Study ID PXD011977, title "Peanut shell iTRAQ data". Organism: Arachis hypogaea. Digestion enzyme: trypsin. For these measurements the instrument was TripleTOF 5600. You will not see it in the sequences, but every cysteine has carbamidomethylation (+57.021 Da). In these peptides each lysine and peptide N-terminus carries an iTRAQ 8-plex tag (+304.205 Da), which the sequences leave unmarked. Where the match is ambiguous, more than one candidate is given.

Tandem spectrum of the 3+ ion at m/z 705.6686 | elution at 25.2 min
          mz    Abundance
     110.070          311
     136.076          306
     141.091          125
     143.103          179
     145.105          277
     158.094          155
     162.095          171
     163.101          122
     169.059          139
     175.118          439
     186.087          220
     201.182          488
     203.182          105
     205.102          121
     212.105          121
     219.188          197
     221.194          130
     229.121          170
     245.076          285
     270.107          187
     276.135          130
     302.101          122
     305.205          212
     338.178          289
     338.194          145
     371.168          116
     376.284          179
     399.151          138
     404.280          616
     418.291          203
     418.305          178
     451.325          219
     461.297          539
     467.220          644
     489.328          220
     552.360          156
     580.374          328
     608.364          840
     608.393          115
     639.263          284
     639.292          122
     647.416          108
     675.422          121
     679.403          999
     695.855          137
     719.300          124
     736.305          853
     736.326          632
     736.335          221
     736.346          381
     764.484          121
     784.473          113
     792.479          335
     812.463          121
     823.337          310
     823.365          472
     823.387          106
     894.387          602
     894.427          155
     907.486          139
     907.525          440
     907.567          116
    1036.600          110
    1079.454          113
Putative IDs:
* VGFALDEGQASPGDEYR (confidence 0.99)
PTMs: only the fixed ones | Formula: C85[13C]7H139N24[15N]O32 | Precursor mass error: -18.1 ppm | Share of listed intensity explained: 54% | Bonds covered: 14 of 16 | Residues whose order the peaks leave open: G8-Q9, G13-D14
Fragment matches:
immonium Y 136.076
y1-NH3+ 158.094
y1+ 175.118
internal GQ 186.087
internal DE 245.076
internal PGD 270.107
y2+ 338.178
a1+ 376.284
b1+ 404.280
b2+ 461.297
y3+ 467.220
a3+ 580.374
b3+ 608.364
y5+ 639.263
b4+ 679.403
y6-NH3+ 719.300
y6+ 736.326
b5+ 792.479
y7+ 823.365
y8+ 894.387
b6+ 907.525
y10+ 1079.454